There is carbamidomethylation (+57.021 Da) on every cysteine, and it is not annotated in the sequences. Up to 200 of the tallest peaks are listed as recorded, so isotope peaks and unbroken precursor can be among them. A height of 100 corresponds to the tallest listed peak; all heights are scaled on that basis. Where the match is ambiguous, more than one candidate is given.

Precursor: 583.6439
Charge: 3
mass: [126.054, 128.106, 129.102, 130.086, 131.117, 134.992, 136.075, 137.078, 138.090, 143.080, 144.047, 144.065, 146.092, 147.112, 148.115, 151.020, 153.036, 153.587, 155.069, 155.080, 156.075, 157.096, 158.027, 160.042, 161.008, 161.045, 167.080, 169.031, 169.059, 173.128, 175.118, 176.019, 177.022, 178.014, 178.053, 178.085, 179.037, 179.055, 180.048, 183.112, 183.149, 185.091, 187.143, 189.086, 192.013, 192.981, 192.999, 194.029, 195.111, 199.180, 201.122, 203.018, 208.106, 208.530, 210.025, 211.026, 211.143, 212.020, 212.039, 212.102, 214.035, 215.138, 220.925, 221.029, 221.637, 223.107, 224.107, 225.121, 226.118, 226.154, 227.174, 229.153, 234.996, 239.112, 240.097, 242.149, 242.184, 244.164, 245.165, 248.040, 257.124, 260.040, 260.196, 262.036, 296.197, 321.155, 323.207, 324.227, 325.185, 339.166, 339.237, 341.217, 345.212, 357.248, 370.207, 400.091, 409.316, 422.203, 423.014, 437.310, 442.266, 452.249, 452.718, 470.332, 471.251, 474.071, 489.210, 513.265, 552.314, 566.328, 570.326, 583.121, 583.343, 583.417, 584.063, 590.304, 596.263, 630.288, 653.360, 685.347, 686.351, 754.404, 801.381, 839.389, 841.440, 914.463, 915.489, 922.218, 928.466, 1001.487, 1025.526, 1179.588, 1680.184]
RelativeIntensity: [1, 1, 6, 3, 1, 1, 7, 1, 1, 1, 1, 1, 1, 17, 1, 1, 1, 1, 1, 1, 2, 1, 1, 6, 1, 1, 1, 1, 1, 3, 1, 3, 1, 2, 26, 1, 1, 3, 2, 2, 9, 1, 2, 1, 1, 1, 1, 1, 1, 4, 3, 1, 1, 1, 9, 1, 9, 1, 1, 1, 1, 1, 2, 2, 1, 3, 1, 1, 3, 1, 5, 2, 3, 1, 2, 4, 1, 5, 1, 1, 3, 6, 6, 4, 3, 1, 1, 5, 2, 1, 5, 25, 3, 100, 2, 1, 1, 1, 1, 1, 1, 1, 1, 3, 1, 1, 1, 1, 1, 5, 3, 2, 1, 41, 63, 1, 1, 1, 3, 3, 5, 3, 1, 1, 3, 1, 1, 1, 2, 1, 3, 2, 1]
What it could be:
  VTIQQPGPSSTSPQPPK - almost certain
Mods: none
Calculated mass: 1747.9105 Da
Mass error: -0.3 ppm
Bond coverage: 12 of 16
Species: Mus musculus
Observed mass: 1747.910 Da
Explained peaks: 147.112 y1 +K | 244.164 y2 +P | 341.217 y3 +P | 566.328 y5 +PQ | 653.360 y6 +S | 754.404 y7 +T | 841.440 y8 +S | 928.466 y9 +S | 1025.526 y10 +P | 513.265 y10 2+ | 1179.588 y12 +PG | 590.304 y12 2+ | 201.122 b2 +VT | 442.266 b4 +IQ | 570.326 b5 +Q | 129.102 y1-H2O | 130.086 y1-NH3 | 226.154 y2-H2O | 323.207 y3-H2O | 452.249 y4-NH3 | 183.112 b2-H2O | 296.197 b3-H2O | 552.314 b5-H2O | 173.128 a2 | 339.166 int(PGPS) | 370.207 int(IQQ) | 471.251 int(TIQQ) | 148.115 y1 M+1 | 245.165 y2 M+1

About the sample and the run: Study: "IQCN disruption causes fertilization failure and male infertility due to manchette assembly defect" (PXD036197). Sample origin: Mus musculus. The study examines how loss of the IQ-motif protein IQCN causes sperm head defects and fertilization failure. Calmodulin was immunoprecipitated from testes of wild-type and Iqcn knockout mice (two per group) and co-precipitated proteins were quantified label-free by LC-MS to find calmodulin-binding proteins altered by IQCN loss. Conditions of this sample: strain: C57BL/6J; material: testis; time: 8 weeks of age; extract: calmodulin immunoprecipitation eluate. The peptides come from proteins digested with trypsin. Recorded on Q Exactive HF. Peaks come from MaxQuant's processed lists, in which most multiply charged fragments are given as 1+.